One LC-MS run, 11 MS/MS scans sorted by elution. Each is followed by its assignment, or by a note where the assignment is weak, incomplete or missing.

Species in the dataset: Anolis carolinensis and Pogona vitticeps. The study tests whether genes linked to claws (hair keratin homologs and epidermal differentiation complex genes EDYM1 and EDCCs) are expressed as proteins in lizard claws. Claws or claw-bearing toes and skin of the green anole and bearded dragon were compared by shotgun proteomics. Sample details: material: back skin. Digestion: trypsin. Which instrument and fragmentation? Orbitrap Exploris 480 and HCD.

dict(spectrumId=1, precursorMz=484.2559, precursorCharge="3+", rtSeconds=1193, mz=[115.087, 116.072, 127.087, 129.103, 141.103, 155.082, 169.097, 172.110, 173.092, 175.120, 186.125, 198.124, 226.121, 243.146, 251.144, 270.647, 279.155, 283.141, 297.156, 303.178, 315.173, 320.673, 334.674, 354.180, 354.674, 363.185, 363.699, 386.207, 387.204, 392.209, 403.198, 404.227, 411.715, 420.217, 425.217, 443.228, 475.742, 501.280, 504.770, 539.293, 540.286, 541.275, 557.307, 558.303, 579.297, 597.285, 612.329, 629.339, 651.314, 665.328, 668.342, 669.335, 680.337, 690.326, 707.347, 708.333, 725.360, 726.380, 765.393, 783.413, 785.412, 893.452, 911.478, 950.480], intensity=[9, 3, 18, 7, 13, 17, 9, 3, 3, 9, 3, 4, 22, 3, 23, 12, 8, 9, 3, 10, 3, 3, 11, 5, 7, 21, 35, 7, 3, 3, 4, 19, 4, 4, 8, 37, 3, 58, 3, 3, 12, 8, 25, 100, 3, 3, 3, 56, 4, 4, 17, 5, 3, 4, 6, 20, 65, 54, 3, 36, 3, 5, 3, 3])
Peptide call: KGEAGPQGPAGPTGAR
Certainty: 99%
Error: +9.2 ppm
Source protein: Collagen alpha-1(I) chain isoform X1 (COL1A1, A0A6J0TM70)
Position in protein: 771-786
Taxon: Pogona vitticeps
Neutral mass: 1449.746 Da
Termini: one end was not made by the enzyme
Assignments: 558.30 [y6] | 725.36 [b8] | 501.28 [y5] | 629.34 [y7] | 443.23 [b5] | 783.41 [y9] | 363.70 [y8^2] | 251.14 [y5^2] | 226.12 [PQ internal] | 363.19 [b8^2] | 708.33 [b8-NH3] | 404.23 [y4] | 127.09 [GP-CO internal] | 155.08 [GP internal] | 668.34 [b7] | 270.65 [b6^2] | 540.29 [b6] | 334.67 [b7^2] | 303.18 [y3] | 175.12 [y1] | 169.10 [b2-NH3] | 283.14 [GPQ internal] | 541.28 [y6-NH3] | 425.22 [b5-H2O] | 386.21 [b4] | 354.67 [b8-NH3^2] | 707.35 [b8-H2O] | 893.45 [b10] | 354.18 [b8-H2O^2] | 403.20 [b9-NH3^2] | 198.12 [PQ-CO internal] | 651.31 [b7-NH3] | 411.72 [b9^2] | 911.48 [y10] | 387.20 [y4-NH3] | 315.17 [y7^2] | 950.48 [b11] | 392.21 [y9^2] | 186.13 [b2] | 475.74 [b11^2] | 504.77 [y11^2] | 297.16 [b3-H2O] | 765.39 [y9-H2O]

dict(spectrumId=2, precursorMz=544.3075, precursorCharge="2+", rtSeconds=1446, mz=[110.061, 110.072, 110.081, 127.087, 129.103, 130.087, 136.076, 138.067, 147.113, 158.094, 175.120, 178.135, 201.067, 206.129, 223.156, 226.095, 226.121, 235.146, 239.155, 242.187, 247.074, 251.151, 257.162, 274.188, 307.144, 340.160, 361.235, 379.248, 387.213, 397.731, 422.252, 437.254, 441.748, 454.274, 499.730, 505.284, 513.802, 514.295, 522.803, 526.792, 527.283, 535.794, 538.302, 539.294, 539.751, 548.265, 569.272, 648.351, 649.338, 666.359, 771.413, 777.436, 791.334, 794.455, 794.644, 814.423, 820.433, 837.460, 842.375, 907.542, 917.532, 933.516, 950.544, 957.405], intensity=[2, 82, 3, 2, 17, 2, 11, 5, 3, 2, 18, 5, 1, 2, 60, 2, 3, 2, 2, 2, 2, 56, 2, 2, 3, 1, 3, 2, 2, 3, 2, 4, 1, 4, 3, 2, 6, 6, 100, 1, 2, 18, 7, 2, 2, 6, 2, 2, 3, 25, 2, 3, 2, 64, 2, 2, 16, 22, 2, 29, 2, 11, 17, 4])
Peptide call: HLK[+43.0058]QTYVR
Certainty: 90%
Error: +6.4 ppm
Neutral mass: 1086.600 Da
Assignments: 110.07 [imm(H)] | 223.16 [a2] | 251.15 [b2] | 666.36 [y5] | 837.46 [y6] | 175.12 [y1] | 535.79 [precursor-NH3^2] | 950.54 [y7] | 820.43 [y6-NH3] | 933.52 [y7-NH3] | 136.08 [imm(Y)] | 538.30 [y4] | 437.25 [y3] | 649.34 [y5-NH3] | 422.25 [b3] | 257.16 [y2-NH3] | 814.42 [b6] | 274.19 [y2] | 648.35 [y5-H2O] | 158.09 [y1-NH3]

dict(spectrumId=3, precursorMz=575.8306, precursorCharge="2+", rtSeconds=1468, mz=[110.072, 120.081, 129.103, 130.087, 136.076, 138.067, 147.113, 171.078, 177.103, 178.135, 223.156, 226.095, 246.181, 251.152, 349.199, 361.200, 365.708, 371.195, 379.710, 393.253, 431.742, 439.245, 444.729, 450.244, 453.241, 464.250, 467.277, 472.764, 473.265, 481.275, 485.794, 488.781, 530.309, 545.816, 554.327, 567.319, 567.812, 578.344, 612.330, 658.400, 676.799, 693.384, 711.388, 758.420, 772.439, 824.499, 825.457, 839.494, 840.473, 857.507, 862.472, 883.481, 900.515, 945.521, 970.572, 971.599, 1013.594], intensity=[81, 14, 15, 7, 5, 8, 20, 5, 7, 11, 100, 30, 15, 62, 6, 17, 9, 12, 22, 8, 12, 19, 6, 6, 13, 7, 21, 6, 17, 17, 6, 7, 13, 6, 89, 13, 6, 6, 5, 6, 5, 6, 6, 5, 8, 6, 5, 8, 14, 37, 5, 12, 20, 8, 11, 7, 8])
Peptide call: HIQAK[+43.0058]HFVK
Certainty: 85%
Error: +5.2 ppm
Source protein: Collagen alpha-3(VI) chain isoform X2 (COL6A3, A0A6J0UD58)
Position in protein: 1725-1733
Taxon: Pogona vitticeps
Neutral mass: 1149.647 Da
Assignments: 223.16 [a2] | 110.07 [imm(H)] | 251.15 [b2] | 379.71 [b6^2] | 147.11 [y1] | 900.52 [y7] | 361.20 [b3-H2O] | 129.10 [y1-H2O] | 246.18 [y2] | 120.08 [imm(F)] | 530.31 [y4] | 453.24 [b7^2] | 567.32 [precursor-NH3^2] | 883.48 [y7-NH3] | 371.20 [b6-NH3^2] | 772.44 [y6] | 1013.59 [y8] | 393.25 [y3] | 130.09 [y1-NH3] | 450.24 [b4] | 444.73 [b7-NH3^2] | 758.42 [b6]

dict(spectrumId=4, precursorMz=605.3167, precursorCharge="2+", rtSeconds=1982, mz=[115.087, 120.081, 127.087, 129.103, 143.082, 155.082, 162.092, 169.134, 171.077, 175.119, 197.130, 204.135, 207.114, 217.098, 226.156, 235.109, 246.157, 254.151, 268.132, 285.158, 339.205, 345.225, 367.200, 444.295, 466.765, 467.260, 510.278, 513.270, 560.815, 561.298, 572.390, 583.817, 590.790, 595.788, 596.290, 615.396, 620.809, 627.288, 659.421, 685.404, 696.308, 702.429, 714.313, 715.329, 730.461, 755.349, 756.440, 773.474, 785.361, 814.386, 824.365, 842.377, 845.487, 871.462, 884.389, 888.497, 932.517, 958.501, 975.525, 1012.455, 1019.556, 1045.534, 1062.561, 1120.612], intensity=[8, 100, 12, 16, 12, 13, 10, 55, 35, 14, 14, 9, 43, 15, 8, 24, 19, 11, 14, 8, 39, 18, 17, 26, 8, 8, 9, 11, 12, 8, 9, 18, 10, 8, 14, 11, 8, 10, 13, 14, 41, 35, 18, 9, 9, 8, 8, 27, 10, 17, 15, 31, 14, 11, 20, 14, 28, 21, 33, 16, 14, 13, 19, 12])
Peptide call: none found
Neutral mass: 1208.619 Da

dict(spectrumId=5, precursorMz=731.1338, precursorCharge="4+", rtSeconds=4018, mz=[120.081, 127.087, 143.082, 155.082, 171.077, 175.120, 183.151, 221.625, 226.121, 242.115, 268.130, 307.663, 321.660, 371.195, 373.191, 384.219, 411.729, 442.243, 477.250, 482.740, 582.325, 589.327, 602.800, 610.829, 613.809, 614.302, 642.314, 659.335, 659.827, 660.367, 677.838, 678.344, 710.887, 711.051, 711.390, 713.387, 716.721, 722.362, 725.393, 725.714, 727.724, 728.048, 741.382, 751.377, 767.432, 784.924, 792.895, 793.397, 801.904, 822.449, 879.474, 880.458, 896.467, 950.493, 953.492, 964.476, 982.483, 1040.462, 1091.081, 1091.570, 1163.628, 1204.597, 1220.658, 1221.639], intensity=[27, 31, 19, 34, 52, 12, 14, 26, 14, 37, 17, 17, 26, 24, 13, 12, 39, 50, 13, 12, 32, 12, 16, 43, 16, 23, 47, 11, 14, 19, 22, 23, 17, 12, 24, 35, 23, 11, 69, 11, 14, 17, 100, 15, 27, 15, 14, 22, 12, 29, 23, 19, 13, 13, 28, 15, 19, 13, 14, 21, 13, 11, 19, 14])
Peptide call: YRGQHVPGSPFQFTVGPLGEGGAHK[+43.0058]VR
Certainty: 80%
Neutral mass: 2920.506 Da
Assignments: 741.38 [b6] | 642.31 [b5] | 610.83 [y12^2] | 242.12 [PGS internal] | 713.39 [a6] | 155.08 [PG internal] | 582.33 [y11^2] | 127.09 [PG-CO internal] | 953.49 [y9] | 767.43 [y7] | 120.08 [imm(F)] | 321.66 [b5^2] | 371.20 [b6^2] | 711.39 [y14^2 isotope] | 678.34 [b12^2 isotope] | 677.84 [b12^2] | 793.40 [b14-H2O^2 isotope] | 1220.66 [y12] | 982.48 [b9] | 660.37 [y13^2] | 710.89 [y14^2] | 613.81 [b11^2] | 751.38 [b13^2] | 964.48 [b9-H2O] | 792.90 [b14-H2O^2] | 727.72 [y21^3] | 1091.08 [y21^2] | 1163.63 [y11] | 896.47 [y8] | 373.19 [PFQ internal] | 477.25 [y9^2] | 482.74 [b9-H2O^2] | 175.12 [y1] | 384.22 [y7^2] | 801.90 [b14^2]

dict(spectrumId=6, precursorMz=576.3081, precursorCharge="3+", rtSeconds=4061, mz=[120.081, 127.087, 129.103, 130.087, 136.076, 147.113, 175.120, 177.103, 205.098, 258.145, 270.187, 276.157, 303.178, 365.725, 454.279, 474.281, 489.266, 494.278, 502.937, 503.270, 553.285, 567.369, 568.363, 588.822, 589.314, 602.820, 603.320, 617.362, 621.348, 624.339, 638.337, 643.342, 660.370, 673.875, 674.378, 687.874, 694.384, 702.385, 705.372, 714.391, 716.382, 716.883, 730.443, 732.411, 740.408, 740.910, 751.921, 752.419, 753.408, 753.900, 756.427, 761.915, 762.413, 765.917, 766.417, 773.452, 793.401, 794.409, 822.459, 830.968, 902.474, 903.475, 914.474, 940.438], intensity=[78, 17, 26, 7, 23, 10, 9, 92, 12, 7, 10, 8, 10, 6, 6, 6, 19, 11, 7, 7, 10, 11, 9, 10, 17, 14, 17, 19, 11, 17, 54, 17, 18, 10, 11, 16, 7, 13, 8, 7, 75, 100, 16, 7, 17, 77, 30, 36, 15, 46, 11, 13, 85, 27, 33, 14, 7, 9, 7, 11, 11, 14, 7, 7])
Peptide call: GFPSRIIYGDFK[+43.0058]QR
Certainty: 40%
Neutral mass: 1725.902 Da
Assignments: 177.10 [a2] | 120.08 [imm(F)] | 136.08 [imm(Y)] | 753.41 [y12-NH3^2] | 761.92 [y12^2] | 205.10 [b2] | 621.35 [y4] | 303.18 [y2] | 175.12 [y1] | 793.40 [y6] | 474.28 [y3] | 454.28 [PSRI internal]

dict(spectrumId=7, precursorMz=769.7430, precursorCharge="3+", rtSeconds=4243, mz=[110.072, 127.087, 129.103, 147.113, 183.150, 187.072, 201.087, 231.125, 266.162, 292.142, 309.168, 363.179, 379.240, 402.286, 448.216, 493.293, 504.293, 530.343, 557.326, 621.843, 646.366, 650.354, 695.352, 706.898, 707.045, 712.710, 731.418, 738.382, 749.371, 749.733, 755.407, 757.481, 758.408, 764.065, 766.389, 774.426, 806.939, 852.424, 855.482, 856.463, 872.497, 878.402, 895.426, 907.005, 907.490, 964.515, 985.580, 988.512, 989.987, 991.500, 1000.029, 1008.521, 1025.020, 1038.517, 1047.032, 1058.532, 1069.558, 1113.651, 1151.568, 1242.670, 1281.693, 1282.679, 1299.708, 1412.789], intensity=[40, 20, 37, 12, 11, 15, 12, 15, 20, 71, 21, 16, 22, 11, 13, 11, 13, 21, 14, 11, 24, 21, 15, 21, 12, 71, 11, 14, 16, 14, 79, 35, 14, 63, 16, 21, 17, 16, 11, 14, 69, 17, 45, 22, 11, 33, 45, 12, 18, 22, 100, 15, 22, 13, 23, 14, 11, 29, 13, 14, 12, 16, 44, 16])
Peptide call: K[+43.0058]HADTVAELGEQIDNLQRVK
Certainty: 70%
Not ruled out: [+43.0058]-KHADTVAELGEQIDNLQRVK 20%
Same sequence; the site is what is uncertain.
Neutral mass: 2306.207 Da
Assignments (best match): 1000.03 [y18^2] | 292.14 [b2-NH3] | 712.71 [y19^3] | 872.50 [y7] | 764.07 [precursor-NH3^3] | 985.58 [y8] | 895.43 [b8] | 1299.71 [y11] | 110.07 [imm(H)] | 129.10 [y1-H2O] | 757.48 [y6] | 964.52 [y17^2] | 1113.65 [y9] | 379.24 [y6^2] | 991.50 [b9-NH3] | 907.01 [y16^2] | 530.34 [y4] | 309.17 [b2] | 706.90 [y12^2] | 650.35 [y11^2] | 806.94 [y14^2] | 878.40 [b8-NH3] | 1412.79 [y12] | 1282.68 [y11-NH3] | 749.37 [b7-NH3] | 363.18 [b3-NH3] | 766.39 [b7] | 187.07 [AD internal] | 1008.52 [b9] | 695.35 [b6] | 557.33 [y9^2] | 856.46 [y15^2] | 1242.67 [y10] | 448.22 [b8^2] | 147.11 [y1] | 1281.69 [y11-H2O] | 201.09 [AE internal] | 493.29 [y8^2] | 855.48 [y7-NH3] | 402.29 [y3] | 621.84 [y10^2]

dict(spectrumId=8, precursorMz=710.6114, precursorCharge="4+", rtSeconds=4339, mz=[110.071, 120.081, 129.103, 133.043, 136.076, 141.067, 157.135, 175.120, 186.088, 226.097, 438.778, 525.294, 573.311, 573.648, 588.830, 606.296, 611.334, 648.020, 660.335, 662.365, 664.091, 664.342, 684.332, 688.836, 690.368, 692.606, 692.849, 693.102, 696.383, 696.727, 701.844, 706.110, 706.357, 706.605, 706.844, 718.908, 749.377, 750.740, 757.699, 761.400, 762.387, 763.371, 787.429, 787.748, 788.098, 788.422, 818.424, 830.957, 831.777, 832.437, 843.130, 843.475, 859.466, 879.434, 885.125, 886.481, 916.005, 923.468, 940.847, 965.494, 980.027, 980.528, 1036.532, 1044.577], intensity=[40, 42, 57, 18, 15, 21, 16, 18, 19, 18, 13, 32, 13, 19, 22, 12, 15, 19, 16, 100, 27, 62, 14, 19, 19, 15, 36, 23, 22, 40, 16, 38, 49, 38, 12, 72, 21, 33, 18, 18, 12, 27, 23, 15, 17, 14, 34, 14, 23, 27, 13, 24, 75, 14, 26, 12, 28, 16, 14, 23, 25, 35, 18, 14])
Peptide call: ANC[+57.0215]DQYKQIGSHLFGNELIVRYGR via the M+1 peak
Certainty: 75%
Not ruled out: ANC[+57.0215]DQYKQ[+0.9840]IGSHLFGNELIVRYGR 20%
Deamidation and a 13C precursor both add about 1 Da.
Source protein: Alpha-fetoprotein-like (LOC110089918, A0A6J0V7Y0)
Position in protein: 417-440
Taxon: Pogona vitticeps
Neutral mass: 2838.416 Da (M+1 peak)
Assignments (best match): 662.37 [y11^2] | 859.47 [y15^2] | 718.91 [y12^2] | 664.34 [y22^4 isotope] | 706.36 [precursor-NH3^4 isotope] | 120.08 [imm(F)] | 110.07 [imm(H)] | 706.61 [precursor-NH3^4 2nd isotope] | 706.11 [precursor-NH3^4] | 980.53 [y17^2 isotope] | 750.74 [y19^3] | 525.29 [y13^3] | 916.01 [y16^2] | 664.09 [y22^4] | 763.37 [b20^3] | 885.13 [y22^3] | 980.03 [y17^2] | 787.43 [y13^2] | 831.78 [y21^3] | 696.38 [y18^3] | 588.83 [y10^2] | 186.09 [b2] | 573.65 [y15^3 isotope] | 133.04 [imm(C(cam))] | 175.12 [y1] | 136.08 [imm(Y)] | 692.61 [y23^4] | 830.96 [y14^2] | 573.31 [y15^3] | 438.78 [y7^2]

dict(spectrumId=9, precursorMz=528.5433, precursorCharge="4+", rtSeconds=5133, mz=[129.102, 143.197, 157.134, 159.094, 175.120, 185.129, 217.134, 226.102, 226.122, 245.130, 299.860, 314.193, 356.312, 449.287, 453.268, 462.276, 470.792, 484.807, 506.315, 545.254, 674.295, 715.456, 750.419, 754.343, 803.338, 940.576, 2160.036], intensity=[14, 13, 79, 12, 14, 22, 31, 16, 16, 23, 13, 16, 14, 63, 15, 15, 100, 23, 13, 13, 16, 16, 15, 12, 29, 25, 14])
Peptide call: ALPFWNEEIAPQIKAGK[+43.0058]R
Certainty: 20%
Not ruled out: ALPFWNEEIAPQIK[+43.0058]AGKR 15%
Same sequence; the site is what is uncertain.
Neutral mass: 2110.144 Da
Assignments (best match): 470.79 [y8^2] | 157.13 [a2] | 217.13 [PF-CO internal] | 803.34 [PFWNEE internal] | 940.58 [y8] | 245.13 [PF internal] | 185.13 [b2] | 314.19 [y8^3] | 674.30 [PFWNE internal] | 715.46 [y6] | 226.12 [PQ internal] | 462.28 [y8-NH3^2] | 175.12 [y1] | 506.32 [y9^2] | 545.25 [PFWN internal] | 159.09 [imm(W)]

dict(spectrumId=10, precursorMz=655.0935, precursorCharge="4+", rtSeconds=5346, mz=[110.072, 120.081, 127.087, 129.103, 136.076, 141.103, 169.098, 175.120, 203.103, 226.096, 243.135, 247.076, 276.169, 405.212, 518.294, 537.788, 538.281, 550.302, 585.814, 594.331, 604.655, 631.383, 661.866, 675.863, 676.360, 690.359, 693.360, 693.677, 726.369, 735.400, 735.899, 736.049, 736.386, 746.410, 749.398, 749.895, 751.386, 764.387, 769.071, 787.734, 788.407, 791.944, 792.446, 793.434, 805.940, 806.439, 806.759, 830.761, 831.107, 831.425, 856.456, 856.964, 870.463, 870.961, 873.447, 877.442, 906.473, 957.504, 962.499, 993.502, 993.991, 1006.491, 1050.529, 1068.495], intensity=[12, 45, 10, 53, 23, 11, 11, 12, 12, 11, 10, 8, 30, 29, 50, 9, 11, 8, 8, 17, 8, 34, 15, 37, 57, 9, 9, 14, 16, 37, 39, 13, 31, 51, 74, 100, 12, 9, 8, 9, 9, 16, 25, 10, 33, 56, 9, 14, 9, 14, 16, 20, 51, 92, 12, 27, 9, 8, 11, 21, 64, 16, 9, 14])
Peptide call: MIPRRPHGEIYFLEMDLLETR via the M+1 peak
Certainty: 99%
Source protein: Alpha-2-HS-glycoprotein (AHSG, A0A6J0V3W9)
Position in protein: 69-89
Taxon: Pogona vitticeps
Neutral mass: 2616.345 Da (M+1 peak)
Assignments: 749.90 [b12^2 isotope] | 870.96 [b14^2 isotope] | 749.40 [b12^2] | 676.36 [b11^2 isotope] | 806.44 [b13^2 isotope] | 870.46 [b14^2] | 746.41 [y6] | 518.29 [y4] | 120.08 [imm(F)] | 675.86 [b11^2] | 631.38 [y5] | 805.94 [b13^2] | 276.17 [y2] | 405.21 [y3] | 136.08 [imm(Y)] | 993.50 [b16^2] | 594.33 [b10^2] | 1006.49 [y8] | 110.07 [imm(H)] | 175.12 [y1] | 537.79 [b9^2] | 585.81 [b10-NH3^2]

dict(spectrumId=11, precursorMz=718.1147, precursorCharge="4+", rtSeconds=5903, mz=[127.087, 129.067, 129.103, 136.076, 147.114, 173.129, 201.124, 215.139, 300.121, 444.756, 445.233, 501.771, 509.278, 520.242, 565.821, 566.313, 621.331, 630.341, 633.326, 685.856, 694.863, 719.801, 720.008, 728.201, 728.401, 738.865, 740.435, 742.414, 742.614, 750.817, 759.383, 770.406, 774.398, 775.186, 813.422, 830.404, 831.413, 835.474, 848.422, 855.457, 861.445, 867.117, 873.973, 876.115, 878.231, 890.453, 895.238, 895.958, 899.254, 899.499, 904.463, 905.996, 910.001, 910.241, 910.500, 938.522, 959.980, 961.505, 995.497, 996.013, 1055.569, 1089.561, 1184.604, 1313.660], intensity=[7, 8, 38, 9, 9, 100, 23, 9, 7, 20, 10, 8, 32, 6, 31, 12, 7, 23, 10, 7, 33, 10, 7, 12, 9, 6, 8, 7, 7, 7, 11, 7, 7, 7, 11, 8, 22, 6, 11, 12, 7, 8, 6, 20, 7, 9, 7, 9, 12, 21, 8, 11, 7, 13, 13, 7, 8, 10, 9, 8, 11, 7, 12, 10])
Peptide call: no reliable match
Neutral mass: 2868.430 Da